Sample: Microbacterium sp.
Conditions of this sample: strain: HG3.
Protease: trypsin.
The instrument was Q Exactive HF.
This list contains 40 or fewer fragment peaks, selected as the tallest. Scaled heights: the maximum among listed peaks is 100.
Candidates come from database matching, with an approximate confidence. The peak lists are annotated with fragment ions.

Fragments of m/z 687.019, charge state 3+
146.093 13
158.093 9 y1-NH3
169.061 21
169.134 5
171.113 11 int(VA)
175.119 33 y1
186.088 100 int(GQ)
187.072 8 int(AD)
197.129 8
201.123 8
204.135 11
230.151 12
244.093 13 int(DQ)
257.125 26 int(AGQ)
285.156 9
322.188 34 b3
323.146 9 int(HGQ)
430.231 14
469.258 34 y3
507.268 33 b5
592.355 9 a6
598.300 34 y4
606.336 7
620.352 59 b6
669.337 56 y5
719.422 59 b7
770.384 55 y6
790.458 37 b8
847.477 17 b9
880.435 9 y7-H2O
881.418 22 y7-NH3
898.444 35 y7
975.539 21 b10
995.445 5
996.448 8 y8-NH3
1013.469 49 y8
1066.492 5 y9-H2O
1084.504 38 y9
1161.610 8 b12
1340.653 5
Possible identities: {"ALHGQIVAGQADQTAEFFR": "99%"}
Mods: none; Formula: C91H139N27O28; Observed mass: 2058.035 Da; Order not shown by the fragments: A1-H3, G4-Q5